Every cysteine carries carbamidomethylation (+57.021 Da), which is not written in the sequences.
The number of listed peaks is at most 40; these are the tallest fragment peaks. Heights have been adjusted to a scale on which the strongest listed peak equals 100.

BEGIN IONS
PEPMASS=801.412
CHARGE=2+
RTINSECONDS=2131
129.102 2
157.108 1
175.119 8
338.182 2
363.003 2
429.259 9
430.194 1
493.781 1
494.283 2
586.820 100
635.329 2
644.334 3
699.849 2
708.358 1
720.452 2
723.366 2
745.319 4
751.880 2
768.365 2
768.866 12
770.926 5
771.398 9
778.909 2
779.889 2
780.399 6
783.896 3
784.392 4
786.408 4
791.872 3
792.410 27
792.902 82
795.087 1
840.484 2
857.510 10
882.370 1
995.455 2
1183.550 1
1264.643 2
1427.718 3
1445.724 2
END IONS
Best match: VSQDWEHLIRYR, probability 99%
Monoisotopic mass: 1600.8110 Da | Share of listed intensity explained: 81% | Backbone bonds with an ion: 11 of 11 | Measured neutral mass: 1600.809 Da
Annotation:
- y(8)(2+), 586.820
- precursor-NH3(2+), 792.902
- precursor-H2O(2+), 792.410
- y(6), 857.510
- y(6)(2+), 429.259
- y(1), 175.119
- b(6), 745.319
- y(9)(2+), 644.334
- b(11), 1427.718
- y(2), 338.182
- y(11)(2+), 751.880
- y(9)-H2O(2+), 635.329
- y(10)-NH3(2+), 699.849
- y(6)-NH3, 840.484
- b(8), 995.455
- b(10), 1264.643
- y(5), 720.452
- y(3), 494.283
- y(10)(2+), 708.358
- b(4), 430.194
- y(7)(2+), 493.781
- b(7), 882.370
- y(1)-H2O, 157.108

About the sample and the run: Experimental condition: run type: standard. Spectra were acquired by HCD fragmentation. Origin: chemical peptide synthesis.